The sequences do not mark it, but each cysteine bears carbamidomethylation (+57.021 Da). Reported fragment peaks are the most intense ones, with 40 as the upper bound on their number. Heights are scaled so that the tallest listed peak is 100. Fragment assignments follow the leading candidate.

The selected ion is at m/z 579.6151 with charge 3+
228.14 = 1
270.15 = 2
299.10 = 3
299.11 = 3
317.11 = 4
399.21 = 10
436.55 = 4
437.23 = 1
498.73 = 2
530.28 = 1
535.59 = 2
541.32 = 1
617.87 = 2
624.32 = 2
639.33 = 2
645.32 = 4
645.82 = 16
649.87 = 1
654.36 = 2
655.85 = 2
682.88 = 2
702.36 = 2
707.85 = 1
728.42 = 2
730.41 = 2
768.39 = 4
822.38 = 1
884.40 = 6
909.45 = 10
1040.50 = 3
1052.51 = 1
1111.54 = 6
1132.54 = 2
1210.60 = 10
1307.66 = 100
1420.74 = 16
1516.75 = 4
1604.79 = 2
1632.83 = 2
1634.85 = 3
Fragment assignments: 399.21 [y3 +HSR]; 884.40 [y7]; 1040.50 [y8 +R]; 1111.54 [y9 +A]; 1210.60 [y10 +V]; 1307.66 [y11 +P]; 1420.74 [y12 +L]; 317.11 [b3 +DSN]; 645.32 [y11-H2O^2+]; 645.82 [y11-NH3^2+]; 702.36 [y12-NH3^2+]; 1604.79 [y14-NH3]; 299.10 [b3-H2O]; 228.14 [internal NL]
Call: DSNLPVARPSWDHSR - 0.99
PTMs: none
Molecular formula: C74H113N25O24
Theoretical neutral mass: 1735.8390 Da
Explained intensity: 76%
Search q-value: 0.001
Source protein: D-mannonate oxidoreductase (uxuB, P39160)
Protein positions: 6-20
Species: Escherichia coli

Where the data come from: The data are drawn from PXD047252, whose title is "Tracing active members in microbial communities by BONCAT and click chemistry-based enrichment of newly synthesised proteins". Organisms in this study: Saccharomyces cerevisiae and Escherichia coli str. K-12 substr. W3110. Experimental condition: extract: newly synthesised protein eluate (amino acid-blocked streptavidin beads). The digest was prepared with trypsin. Instrument | Bruker Daltonics timsTOF series.